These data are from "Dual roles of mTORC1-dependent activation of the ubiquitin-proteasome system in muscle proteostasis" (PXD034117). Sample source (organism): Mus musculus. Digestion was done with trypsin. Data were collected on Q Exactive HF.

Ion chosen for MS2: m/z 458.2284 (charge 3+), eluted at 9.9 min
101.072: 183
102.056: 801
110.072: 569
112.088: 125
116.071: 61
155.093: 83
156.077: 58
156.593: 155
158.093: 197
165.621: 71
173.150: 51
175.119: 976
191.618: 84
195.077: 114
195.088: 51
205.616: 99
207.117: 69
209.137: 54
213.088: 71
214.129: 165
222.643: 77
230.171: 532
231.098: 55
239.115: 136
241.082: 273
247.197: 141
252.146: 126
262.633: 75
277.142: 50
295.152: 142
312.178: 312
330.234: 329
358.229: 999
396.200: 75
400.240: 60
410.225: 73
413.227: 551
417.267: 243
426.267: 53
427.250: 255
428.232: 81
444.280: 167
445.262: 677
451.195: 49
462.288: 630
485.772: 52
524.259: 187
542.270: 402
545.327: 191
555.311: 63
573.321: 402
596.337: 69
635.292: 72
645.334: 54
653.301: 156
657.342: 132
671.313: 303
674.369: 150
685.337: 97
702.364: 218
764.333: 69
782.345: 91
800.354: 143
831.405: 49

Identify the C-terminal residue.
It is arginine (R).

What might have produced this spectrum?
[+229.1629]-QSQEEETHR
Confidence: secure, 99%

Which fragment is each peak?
{"358.23": "b1", "175.12": "y1", "102.06": "imm(E)", "445.26": "b2", "110.07": "imm(H)", "413.23": "y3", "230.17": "intact tag", "542.27": "y4", "573.32": "b3", "330.23": "a1", "312.18": "y2", "671.31": "y5", "427.25": "b2-18", "417.27": "a2", "702.36": "b4", "158.09": "y1-17", "545.33": "a3", "524.26": "y4-18", "101.07": "imm(Q)", "653.30": "y5-18", "156.59": "y2^2", "674.37": "a4", "800.35": "y6", "295.15": "y2-17", "239.12": "internal TH", "112.09": "imm(R-17)", "685.34": "b4-17", "782.35": "y6-18", "428.23": "b2-17", "262.63": "y4-18^2", "396.20": "y3-17", "213.09": "internal ET-18", "207.12": "y3^2", "555.31": "b3-18", "231.10": "internal ET", "831.41": "b5"}

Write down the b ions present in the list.
b1, b2, b3, b4 and b5.

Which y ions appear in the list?
y1, y2, y3, y4, y5 and y6.

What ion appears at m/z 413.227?
The peak at m/z 413.227 is the ion y3, which here means the last 3 residues (THR), charge 1+.

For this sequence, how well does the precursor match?
The error is +3.8 ppm relative to the theoretical m/z of 458.2267.